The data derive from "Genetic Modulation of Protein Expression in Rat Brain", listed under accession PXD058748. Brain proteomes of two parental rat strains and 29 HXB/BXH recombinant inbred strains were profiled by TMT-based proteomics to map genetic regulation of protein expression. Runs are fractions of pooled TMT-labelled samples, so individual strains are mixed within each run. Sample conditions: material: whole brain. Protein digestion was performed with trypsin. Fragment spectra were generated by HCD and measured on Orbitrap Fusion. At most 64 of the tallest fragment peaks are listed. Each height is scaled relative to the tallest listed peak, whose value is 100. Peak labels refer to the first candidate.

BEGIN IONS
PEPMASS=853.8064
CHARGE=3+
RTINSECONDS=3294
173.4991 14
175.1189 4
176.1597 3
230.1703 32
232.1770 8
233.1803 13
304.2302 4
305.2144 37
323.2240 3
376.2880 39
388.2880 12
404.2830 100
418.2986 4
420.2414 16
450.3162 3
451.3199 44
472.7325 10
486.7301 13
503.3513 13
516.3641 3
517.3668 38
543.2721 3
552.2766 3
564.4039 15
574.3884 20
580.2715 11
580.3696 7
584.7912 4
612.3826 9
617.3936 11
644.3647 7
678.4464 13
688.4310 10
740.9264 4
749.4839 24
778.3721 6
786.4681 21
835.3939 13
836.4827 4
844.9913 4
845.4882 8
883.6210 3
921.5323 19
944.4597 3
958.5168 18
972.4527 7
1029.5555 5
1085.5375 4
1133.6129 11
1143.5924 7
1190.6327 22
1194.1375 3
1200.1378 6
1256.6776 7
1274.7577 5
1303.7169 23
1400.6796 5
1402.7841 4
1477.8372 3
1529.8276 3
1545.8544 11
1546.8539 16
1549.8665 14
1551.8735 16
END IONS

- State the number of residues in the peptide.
  A total of 14 residues.

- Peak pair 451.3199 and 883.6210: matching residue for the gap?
  The gap comes to 432.3011. The residue that fits is lysine (K) with a TMTpro tag, residue mass 432.3021.

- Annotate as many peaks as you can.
  451.3199 (y1); 883.6210 (y2); 580.3696 (y4 2+); 1274.7577 (y5); 420.2414 (b1); 580.2715 (b2); 778.3721 (b4); 835.3939 (b5); 972.4527 (b6); 486.7301 (b6 2+); 1085.5375 (b7); 543.2721 (b7 2+); 1400.6796 (b10); 584.7912 (b8-H2O 2+); 552.2766 (a2); 944.4597 (a6); 305.2144 (whole tag)

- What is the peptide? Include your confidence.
  (+304.21)-DC(+57.02)PTGHLTVDEFK(+304.21)K(+304.21) 99%
Looks chimeric with: (+304.21)-VLGPDGDANLK(+304.21) (2+), giving 517.3668 (b2); 564.4039 (y2); 574.3884 (b3); 678.4464 (y3); 749.4839 (y4); 786.4681 (b5); 921.5323 (y6); 958.5168 (b7); 1029.5555 (b8); 1133.6129 (y8); 1143.5924 (b9); 1190.6327 (y9); 1256.6776 (b10); 1303.7169 (y10)